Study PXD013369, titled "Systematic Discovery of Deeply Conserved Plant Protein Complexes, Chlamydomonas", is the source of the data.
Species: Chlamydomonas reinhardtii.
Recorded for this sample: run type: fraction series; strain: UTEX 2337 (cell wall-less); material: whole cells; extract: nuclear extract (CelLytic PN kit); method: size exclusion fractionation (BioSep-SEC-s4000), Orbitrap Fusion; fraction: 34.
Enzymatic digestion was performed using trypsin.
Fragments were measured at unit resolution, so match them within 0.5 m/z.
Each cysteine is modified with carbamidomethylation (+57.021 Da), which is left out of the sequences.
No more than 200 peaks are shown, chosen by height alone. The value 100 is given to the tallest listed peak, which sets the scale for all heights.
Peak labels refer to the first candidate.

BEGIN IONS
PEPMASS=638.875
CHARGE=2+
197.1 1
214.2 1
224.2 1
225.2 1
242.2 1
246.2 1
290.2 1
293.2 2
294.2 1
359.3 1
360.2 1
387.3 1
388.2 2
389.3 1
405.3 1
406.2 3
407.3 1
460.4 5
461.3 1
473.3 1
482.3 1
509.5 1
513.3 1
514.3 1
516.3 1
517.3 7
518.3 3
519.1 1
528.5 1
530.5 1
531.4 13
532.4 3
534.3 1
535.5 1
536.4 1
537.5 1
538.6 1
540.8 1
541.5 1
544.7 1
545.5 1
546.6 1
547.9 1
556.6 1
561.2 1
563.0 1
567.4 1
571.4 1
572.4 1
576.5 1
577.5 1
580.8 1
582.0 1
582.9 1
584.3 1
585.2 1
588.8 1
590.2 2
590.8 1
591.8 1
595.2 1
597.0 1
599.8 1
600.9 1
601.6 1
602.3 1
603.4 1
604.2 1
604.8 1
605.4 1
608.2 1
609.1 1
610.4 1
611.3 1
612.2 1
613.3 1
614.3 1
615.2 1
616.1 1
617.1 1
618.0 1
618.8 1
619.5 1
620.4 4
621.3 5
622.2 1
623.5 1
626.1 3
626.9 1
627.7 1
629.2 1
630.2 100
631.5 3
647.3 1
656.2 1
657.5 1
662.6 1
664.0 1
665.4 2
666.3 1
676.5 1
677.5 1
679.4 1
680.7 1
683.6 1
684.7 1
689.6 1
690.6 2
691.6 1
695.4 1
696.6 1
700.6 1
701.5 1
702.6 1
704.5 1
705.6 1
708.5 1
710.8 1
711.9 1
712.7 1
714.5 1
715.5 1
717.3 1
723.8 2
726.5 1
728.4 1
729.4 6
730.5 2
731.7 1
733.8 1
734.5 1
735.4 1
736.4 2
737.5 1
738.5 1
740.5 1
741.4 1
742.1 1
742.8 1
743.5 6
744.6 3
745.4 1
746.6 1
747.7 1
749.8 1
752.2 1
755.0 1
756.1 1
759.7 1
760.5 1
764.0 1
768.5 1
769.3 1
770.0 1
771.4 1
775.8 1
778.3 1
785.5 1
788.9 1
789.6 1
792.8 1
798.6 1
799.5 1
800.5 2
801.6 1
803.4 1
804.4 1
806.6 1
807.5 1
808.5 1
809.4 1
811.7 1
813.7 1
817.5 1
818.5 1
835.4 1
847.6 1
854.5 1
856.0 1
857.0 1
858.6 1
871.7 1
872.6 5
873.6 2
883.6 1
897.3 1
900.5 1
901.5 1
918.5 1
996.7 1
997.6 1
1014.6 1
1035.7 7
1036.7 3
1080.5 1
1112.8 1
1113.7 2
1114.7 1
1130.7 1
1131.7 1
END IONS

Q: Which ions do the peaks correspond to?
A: 460.4 [y4] | 531.4 [y5 +A] | 743.5 [y7 +LV] | 872.6 [y8 +E] | 1035.7 [y9 +Y] | 388.2 [b3-NH3] | 517.3 [b4-NH3] | 729.4 [b6-NH3] | 630.2 [prec-H2O(2+)] | 389.3 [b3-NH3 iso1] | 461.3 [y4 iso1] | 532.4 [y5 iso1] | 730.5 [b6-NH3 iso1] | 744.6 [y7 iso1] | 873.6 [y8 iso1] | 1036.7 [y9 iso1]

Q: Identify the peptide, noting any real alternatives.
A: QLYELVATLVK
Confidence: almost certain

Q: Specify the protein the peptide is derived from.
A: Glycosyl transferase CAP10 domain-containing protein (CHLRE_07g329350v5, A0A2K3DJU0), residues 61 to 71.

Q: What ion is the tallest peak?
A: The ion observed at m/z 630.2 is prec-H2O(2+). It represents the whole peptide after loss of water.

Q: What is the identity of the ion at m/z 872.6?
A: The ion y8 accounts for m/z 872.6: the last 8 residues (ELVATLVK), charge 1+.